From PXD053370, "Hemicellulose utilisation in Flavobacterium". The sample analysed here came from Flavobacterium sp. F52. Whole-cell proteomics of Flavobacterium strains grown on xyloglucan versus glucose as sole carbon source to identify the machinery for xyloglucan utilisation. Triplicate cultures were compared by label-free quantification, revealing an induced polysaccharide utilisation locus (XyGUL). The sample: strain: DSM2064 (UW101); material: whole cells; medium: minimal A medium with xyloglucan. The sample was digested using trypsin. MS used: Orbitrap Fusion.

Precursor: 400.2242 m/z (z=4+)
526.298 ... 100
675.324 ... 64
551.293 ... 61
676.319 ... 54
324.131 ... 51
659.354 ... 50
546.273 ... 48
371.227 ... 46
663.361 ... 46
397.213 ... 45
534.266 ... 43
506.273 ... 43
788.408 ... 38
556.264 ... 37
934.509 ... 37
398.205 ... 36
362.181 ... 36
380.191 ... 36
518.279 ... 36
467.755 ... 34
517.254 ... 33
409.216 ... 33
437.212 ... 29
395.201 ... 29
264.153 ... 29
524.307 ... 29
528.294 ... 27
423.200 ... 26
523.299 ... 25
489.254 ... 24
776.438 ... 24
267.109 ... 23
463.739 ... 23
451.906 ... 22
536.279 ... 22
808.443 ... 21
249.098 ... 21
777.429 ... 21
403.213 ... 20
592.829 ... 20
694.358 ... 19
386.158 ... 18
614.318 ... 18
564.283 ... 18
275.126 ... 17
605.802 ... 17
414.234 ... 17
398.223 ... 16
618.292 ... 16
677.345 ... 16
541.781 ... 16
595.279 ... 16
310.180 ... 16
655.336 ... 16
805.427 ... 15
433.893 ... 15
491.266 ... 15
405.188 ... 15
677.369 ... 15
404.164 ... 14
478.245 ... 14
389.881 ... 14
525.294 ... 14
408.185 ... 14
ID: KVADHIGTIHHEIK
Estimated probability: 50%
Competing matches: KVADHLGTIHHEIK (50%)
Assignments (first sequence):
ion	m/z
internal ADH	324.131
internal HEI-H2O	362.181
y3-H2O	371.227
internal HEI	380.191
internal HHE-H2O	386.158
b8-NH3^2	403.213
internal HHE	404.164
internal HIGT	409.216
b4	414.234
internal VADH	423.200
y11^3	433.893
internal ADHI	437.212
y8^2	467.755
internal TIHH	489.254
internal IHHE	517.254
a5	523.299
y4	526.298
b5-NH3	534.266
b5	551.293
y10^2	592.829
y5	663.361
y12-NH3^2	677.345
y6	776.438
y8	934.509